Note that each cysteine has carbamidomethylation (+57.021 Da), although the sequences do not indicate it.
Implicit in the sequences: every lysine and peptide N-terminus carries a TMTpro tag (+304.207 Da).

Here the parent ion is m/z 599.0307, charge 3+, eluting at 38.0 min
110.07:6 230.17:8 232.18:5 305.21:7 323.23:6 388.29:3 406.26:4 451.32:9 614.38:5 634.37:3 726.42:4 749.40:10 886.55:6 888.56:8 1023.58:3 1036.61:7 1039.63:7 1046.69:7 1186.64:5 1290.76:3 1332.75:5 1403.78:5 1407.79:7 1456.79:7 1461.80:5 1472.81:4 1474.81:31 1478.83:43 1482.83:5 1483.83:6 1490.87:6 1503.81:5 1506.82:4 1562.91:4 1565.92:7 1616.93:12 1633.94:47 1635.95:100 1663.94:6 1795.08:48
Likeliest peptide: TVEDKYK
Match confidence: good
PTMs: only the fixed ones | Chemical formula: C63[13C]21H138N12[15N]6O23 | Precursor error: -0.3 ppm | Species: Rattus norvegicus | Measured neutral mass: 1794.070 Da
Peaks accounted for: 1795.08 is p; 749.40 is b4; 451.32 is y1; 305.21 is cleaved tag; 1046.69 is y3; 614.38 is y2; 406.26 is b1; 634.37 is b3; 1290.76 is y5

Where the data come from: Species sampled: Rattus norvegicus. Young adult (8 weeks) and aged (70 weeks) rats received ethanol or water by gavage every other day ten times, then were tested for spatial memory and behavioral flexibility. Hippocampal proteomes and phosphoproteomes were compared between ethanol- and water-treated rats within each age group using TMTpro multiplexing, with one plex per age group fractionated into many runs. Sample conditions: material: hippocampus; time: aged (70 weeks old at start); tmt mix: ethanol gavage and water gavage rats; fraction: 6. The proteins underwent trypsin digestion. Spectra from Q Exactive HF.